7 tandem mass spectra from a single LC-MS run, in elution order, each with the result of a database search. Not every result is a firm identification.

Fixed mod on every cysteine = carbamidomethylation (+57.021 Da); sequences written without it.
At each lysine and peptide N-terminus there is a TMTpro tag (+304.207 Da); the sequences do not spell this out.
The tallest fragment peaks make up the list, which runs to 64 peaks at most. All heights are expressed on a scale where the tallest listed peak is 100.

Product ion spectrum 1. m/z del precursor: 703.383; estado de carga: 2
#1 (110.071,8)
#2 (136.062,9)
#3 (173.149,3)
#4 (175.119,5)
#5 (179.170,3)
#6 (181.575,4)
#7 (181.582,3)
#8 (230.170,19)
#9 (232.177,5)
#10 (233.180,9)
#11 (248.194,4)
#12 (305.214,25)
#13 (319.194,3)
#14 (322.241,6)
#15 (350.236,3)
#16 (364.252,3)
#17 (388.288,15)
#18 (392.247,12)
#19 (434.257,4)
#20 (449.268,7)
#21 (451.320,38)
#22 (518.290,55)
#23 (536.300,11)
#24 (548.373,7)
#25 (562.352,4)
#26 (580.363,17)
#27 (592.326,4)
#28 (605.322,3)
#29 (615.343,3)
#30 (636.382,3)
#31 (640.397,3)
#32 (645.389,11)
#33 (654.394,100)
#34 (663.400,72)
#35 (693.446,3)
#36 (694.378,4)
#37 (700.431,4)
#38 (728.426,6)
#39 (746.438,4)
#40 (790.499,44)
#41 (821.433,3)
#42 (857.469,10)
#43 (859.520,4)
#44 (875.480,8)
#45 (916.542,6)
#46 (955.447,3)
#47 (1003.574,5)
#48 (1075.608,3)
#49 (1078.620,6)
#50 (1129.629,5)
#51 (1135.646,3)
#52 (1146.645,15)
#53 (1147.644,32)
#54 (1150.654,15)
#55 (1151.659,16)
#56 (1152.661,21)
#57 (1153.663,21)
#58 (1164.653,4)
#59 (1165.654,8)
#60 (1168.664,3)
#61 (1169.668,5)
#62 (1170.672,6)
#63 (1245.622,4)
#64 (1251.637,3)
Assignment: SGS(+79.97)PLEK
Probability correct: 99%
Close rivals: none found
Fragment annotation: 305.214: tag ion | 364.252: a(1) | 392.247: b(1) | 449.268: b(2) | 451.320: y(1) | 518.290: b(3)-H3PO4 | 562.352: y(2)-H2O | 580.363: y(2) | 615.343: b(4)-H3PO4 | 654.394: prec-H3PO4²⁺ | 693.446: y(3) | 694.378: prec-H2O²⁺ | 728.426: b(5)-H3PO4 | 790.499: y(4) | 857.469: b(6)-H3PO4 | 859.520: y(5)-H3PO4 | 916.542: y(6)-H3PO4 | 955.447: b(6)

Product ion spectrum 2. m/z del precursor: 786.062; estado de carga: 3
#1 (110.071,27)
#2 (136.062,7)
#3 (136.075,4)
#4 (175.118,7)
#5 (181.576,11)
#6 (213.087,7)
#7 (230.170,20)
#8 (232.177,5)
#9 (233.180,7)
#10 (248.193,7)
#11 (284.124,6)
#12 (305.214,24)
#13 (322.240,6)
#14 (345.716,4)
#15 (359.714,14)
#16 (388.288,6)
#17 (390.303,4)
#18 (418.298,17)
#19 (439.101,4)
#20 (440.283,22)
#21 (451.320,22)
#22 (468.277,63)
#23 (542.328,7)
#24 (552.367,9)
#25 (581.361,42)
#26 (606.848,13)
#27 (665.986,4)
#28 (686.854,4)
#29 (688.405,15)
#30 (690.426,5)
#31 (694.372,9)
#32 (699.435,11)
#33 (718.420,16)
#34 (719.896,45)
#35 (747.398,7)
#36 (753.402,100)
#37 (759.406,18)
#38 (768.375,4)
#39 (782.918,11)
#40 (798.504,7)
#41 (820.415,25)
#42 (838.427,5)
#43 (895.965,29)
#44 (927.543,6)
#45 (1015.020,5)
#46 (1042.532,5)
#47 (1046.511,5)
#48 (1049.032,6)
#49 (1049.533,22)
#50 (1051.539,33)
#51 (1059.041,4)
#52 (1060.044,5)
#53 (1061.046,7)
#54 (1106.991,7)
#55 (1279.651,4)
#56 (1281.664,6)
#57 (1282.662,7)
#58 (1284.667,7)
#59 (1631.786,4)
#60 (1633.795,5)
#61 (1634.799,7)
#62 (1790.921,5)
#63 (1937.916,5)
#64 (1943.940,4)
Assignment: YPEGS(+79.97)PEEREVFTK
Probability correct: 99%
Close rivals: none found
Fragment annotation: 136.075: imm(Y) | 284.124: PEG internal | 305.214: tag ion | 440.283: a(1) | 451.320: y(1) | 468.277: b(1) | 542.328: y(6)²⁺ | 552.367: y(2) | 606.848: y(7)²⁺ | 694.372: b(3) | 699.435: y(3) | 719.896: y(9)²⁺ | 753.402: prec-H3PO4³⁺ | 782.918: y(11)-H3PO4²⁺ | 798.504: y(4) | 820.415: b(5)-H3PO4 | 895.965: y(13)-H3PO4²⁺ | 927.543: y(5) | 1046.511: b(7)-H3PO4 | 1790.921: y(13)-H3PO4

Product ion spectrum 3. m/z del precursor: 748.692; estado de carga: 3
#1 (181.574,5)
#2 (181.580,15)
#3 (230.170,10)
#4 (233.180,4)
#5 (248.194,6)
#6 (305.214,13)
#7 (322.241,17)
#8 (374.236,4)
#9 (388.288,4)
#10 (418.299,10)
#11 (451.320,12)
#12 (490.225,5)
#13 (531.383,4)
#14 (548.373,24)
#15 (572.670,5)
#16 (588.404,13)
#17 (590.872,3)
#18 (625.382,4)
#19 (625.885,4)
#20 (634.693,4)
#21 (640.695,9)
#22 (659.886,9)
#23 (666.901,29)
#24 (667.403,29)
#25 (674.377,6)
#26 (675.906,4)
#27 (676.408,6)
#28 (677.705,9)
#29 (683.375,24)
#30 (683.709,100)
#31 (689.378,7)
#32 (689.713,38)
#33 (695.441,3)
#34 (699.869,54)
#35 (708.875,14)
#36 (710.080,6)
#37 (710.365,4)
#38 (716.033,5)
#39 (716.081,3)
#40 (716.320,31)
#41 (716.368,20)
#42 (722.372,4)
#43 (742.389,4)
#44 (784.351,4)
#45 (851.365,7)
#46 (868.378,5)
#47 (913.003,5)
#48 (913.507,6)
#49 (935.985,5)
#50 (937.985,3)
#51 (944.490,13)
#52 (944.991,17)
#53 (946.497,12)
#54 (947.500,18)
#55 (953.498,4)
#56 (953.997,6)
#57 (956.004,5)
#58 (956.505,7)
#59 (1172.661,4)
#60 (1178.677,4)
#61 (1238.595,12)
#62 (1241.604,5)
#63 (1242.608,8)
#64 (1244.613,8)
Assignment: LLGPPRELS(+79.97)T(+79.97)PERGEE
Probability correct: 90%
Close rivals: none found
Fragment annotation: 305.214: tag ion | 418.299: b(1) | 490.225: y(4) | 531.383: b(2) | 588.404: b(3) | 590.872: b(8)²⁺ | 625.382: b(9)-H3PO4²⁺ | 625.885: b(9)-H3PO4²⁺ 13C | 674.377: b(9)²⁺ | 716.033: prec-H3PO4³⁺ | 716.320: y(6)

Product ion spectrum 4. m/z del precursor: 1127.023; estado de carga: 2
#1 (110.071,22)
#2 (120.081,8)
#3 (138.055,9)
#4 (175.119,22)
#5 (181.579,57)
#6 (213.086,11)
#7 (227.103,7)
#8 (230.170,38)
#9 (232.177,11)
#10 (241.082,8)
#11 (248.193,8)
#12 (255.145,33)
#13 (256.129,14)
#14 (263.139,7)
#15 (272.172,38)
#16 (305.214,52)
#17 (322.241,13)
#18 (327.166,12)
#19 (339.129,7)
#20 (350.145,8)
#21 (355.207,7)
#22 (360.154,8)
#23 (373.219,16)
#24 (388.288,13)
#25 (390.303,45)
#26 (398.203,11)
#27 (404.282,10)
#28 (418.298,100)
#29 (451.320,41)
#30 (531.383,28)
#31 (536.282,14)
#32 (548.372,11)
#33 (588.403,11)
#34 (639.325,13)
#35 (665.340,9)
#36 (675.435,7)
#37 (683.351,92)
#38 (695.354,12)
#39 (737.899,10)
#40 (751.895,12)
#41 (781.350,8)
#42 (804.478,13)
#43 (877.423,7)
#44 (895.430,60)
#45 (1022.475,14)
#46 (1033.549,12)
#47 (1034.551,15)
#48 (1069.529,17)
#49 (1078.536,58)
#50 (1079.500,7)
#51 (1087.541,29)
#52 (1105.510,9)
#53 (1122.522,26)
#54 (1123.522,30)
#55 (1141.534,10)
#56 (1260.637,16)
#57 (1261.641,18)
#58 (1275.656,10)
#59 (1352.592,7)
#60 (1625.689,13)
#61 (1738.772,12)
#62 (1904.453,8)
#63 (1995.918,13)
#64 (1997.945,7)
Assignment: LLGSENDTGS(+79.97)PDFYTPR
Probability correct: 95%
Close rivals: LLGSENDT(+79.97)GSPDFYTPR (5%)
Fragment annotation, assuming the first: 120.081: imm(F) | 175.119: y(1) | 213.086: PD internal | 255.145: y(2)-NH3 | 272.172: y(2) | 305.214: tag ion | 355.207: y(3)-H2O | 360.154: PDF internal | 373.219: y(3) | 390.303: a(1) | 418.298: b(1) | 531.383: b(2) | 536.282: y(4) | 588.403: b(3) | 665.340: y(5)-H2O | 675.435: b(4) | 683.351: y(5) | 781.350: y(6)-NH3 | 804.478: b(5) | 877.423: y(7)-H2O | 895.430: y(7) | 1033.549: b(7) | 1034.551: b(7) 13C | 1122.522: y(10)-H3PO4 | 1123.522: y(10)-H3PO4 13C | 1260.637: b(10)-H3PO4 | 1261.641: b(10)-H3PO4 13C

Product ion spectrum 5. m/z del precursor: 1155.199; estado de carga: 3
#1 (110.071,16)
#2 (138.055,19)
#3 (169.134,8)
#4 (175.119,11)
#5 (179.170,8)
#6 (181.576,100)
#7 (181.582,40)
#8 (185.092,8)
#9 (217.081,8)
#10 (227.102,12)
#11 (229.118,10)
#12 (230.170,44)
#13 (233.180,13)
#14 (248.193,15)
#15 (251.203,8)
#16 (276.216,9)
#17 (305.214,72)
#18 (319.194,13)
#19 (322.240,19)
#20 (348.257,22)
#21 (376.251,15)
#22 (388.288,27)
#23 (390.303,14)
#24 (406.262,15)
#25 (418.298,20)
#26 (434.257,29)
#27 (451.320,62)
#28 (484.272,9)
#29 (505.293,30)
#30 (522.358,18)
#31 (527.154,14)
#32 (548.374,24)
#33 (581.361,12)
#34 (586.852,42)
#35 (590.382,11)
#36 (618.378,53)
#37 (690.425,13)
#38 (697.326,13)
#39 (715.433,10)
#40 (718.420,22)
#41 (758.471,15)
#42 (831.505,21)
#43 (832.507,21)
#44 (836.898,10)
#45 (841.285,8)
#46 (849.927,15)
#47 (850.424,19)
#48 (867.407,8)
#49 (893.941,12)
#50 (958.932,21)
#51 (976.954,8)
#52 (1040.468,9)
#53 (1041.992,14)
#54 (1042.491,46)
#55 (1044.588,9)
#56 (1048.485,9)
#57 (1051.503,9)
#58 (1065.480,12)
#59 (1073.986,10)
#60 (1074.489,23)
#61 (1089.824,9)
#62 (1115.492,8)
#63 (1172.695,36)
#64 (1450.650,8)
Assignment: EALPM(+15.99)DT(+79.97)EVYESPY(+79.97)ADPEEIRPK
Probability correct: 35%
Close rivals: EALPM(+15.99)DTEVYES(+79.97)PY(+79.97)ADPEEIRPK (35%); EALPM(+15.99)DTEVY(+79.97)ESPY(+79.97)ADPEEIRPK (15%); something else (15%)
Fragment annotation, assuming the first: 305.214: tag ion | 406.262: a(1) | 434.257: b(1) | 451.320: y(1) | 505.293: b(2) | 527.154: PY(+79.97)AD internal | 548.374: y(2) | 586.852: y(7)²⁺ | 590.382: a(3) | 618.378: b(3) | 715.433: b(4) | 849.927: y(11)²⁺ | 850.424: y(11)²⁺ 13C | 1172.695: y(7)

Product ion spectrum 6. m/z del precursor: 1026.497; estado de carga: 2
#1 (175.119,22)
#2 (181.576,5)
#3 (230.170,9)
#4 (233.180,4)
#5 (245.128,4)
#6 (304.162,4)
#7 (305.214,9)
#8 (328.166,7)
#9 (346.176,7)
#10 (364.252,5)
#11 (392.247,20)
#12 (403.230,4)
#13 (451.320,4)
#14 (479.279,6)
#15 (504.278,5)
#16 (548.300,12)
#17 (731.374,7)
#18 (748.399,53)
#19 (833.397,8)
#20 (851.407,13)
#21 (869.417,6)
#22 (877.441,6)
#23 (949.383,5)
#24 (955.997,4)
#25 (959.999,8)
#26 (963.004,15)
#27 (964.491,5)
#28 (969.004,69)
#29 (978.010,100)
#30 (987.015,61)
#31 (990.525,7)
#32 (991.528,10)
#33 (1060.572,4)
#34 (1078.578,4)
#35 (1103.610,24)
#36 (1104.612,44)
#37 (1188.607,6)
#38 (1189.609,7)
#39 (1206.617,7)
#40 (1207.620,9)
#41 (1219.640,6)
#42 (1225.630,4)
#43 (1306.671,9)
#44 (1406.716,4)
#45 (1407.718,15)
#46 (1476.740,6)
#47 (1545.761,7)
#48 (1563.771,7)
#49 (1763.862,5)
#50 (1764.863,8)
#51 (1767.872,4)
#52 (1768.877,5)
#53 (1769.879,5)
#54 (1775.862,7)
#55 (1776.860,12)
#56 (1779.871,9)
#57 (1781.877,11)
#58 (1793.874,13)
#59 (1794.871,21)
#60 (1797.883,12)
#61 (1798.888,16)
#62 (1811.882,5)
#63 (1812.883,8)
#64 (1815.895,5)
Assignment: SSS(+79.97)TSDILEPFTVER
Probability correct: 95%
Close rivals: none found
Fragment annotation: 175.119: y(1) | 304.162: y(2) | 305.214: tag ion | 328.166: PFT-H2O internal | 346.176: PFT internal | 364.252: a(1) | 392.247: b(1) | 403.230: y(3) | 479.279: b(2) | 504.278: y(4) | 548.300: b(3)-H3PO4 | 731.374: y(6)-NH3 | 748.399: y(6) | 851.407: b(6)-H3PO4 | 877.441: y(7) | 949.383: b(6) | 964.491: b(7)-H3PO4 | 990.525: y(8) | 1103.610: y(9) | 1206.617: b(9)-H3PO4 | 1207.620: b(9)-H3PO4 13C | 1406.716: y(12)

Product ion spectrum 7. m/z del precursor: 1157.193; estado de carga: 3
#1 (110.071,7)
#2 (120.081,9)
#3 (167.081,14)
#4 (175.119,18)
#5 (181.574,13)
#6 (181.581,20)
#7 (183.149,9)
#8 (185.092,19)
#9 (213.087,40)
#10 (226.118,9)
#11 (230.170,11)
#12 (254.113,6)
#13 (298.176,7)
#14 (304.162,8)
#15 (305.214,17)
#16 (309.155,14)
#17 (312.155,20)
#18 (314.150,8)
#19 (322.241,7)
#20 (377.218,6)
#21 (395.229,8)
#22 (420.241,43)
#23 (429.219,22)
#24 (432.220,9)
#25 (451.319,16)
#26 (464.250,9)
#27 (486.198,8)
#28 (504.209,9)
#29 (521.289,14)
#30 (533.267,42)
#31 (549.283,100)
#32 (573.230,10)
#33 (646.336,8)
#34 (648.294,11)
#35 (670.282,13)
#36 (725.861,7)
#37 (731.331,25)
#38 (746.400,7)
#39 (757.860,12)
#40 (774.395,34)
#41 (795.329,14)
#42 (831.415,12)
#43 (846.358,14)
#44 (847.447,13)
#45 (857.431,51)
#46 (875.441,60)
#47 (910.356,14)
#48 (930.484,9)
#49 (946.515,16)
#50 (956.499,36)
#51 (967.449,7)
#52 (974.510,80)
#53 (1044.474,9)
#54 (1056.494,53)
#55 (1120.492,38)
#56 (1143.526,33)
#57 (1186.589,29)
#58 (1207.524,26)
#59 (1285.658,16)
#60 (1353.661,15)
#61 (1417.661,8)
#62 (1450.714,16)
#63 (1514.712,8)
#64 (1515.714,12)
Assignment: DEPQTVPDVPSFGDS(+79.97)PPLSPIDM(+15.99)DTQER
Probability correct: 70%
Close rivals: DEPQTVPDVPS(+79.97)FGDSPPLSPIDM(+15.99)DTQER (25%)
Fragment annotation, assuming the first: 120.081: imm(F) | 167.081: PS-H2O internal | 175.119: y(1) | 185.092: PS internal | 213.087: PD internal | 226.118: PQ internal | 298.176: TVP internal | 304.162: y(2) | 305.214: tag ion | 312.155: VPD internal | 395.229: PPLS internal | 420.241: b(1) | 432.220: y(3) | 504.209: PSFGD internal | 521.289: a(2) | 533.267: y(4) | 549.283: b(2) | 646.336: b(3) | 648.294: y(5) | 725.861: y(13)-CH4SO²⁺ | 731.331: y(6)-CH4SO | 746.400: a(4) | 757.860: y(13)²⁺ | 774.395: b(4) | 795.329: y(6) | 846.358: y(7)-CH4SO | 847.447: a(5) | 857.431: b(5)-H2O | 875.441: b(5) | 910.356: y(7) | 946.515: a(6) | 956.499: b(6)-H2O | 974.510: b(6) | 1056.494: y(9)-CH4SO | 1120.492: y(9) | 1143.526: y(10)-CH4SO | 1186.589: b(8) | 1207.524: y(10) | 1285.658: b(9) | 1353.661: y(12)-CH4SO | 1417.661: y(12) | 1450.714: y(13)-CH4SO | 1514.712: y(13) | 1515.714: y(13) 13C

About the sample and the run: The material is from Mus musculus. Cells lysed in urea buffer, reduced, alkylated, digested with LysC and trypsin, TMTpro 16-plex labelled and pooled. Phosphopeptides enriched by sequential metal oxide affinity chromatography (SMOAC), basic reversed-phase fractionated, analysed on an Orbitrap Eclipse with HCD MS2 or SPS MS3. Conditions of this sample: material: bone marrow-derived macrophages. Enzyme used for proteolysis: trypsin. Precursors were fragmented using HCD; instrument: Orbitrap Eclipse.